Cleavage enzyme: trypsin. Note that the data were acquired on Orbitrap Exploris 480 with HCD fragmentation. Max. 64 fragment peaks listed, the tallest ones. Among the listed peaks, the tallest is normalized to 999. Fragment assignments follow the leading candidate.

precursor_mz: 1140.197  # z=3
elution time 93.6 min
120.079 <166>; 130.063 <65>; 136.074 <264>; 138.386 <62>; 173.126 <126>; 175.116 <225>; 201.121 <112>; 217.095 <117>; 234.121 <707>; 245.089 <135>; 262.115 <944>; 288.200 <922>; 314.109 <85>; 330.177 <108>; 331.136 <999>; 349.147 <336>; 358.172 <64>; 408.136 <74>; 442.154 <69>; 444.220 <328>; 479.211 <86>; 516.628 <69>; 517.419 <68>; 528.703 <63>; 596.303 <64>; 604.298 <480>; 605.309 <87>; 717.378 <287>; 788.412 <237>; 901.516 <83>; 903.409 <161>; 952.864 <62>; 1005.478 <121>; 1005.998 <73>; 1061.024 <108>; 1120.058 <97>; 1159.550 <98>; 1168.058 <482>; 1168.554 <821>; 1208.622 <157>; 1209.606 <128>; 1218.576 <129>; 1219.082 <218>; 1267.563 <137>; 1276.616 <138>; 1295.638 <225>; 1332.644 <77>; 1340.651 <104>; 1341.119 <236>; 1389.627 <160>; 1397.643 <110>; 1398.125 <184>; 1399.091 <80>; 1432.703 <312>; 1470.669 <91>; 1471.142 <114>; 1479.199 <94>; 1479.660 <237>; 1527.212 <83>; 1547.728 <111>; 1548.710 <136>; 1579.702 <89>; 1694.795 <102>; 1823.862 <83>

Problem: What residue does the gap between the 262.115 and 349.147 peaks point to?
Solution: gap=87.032; residue=serine (S); residue mass=87.032

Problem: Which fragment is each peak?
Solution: 175.12 [y1] | 288.20 [y2] | 604.30 [y6] | 717.38 [y7] | 788.41 [y8] | 901.52 [y9] | 1208.62 [y12] | 1295.64 [y13] | 1432.70 [y14] | 1547.73 [y15] | 1694.80 [y16] | 1168.06 [y22++] | 1218.58 [y23++] | 1397.64 [y26++] | 262.12 [b2] | 349.15 [b3] | 596.30 [y12-NH3++] | 903.41 [y17-NH3++] | 1159.55 [y22-NH3++] | 1470.67 [y27-NH3++] | 1527.21 [y28-NH3++] | 245.09 [b2-NH3] | 331.14 [b3-H2O] | 444.22 [b4-H2O] | 1579.70 [b14-NH3] | 234.12 [a2] | 173.13 [int(SL-CO)] | 201.12 [int(SL)] | 408.14 [int(YDE)] | 479.21 [int(SLYD)] | 120.08 [immonium F] | 136.07 [immonium Y] | 1168.55 [y22++ isotope] | 1219.08 [y23++ isotope]

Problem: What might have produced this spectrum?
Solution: NFSLYDENTPTQSVQFDHSGSYLALGGSDIR
Probability: 99%
Lower-ranked matches: none found

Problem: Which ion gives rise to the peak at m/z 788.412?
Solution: The annotation at m/z 788.412 is y8, which stands for the last 8 residues (ALGGSDIR), charge 1+.

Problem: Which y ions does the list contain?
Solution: y1, y2, y6, y7, y8, y9, y12, y13, y14, y15, y16, y22, y23 and y26.

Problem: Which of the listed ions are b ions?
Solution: b2 and b3.

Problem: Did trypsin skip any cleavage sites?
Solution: Count: 0.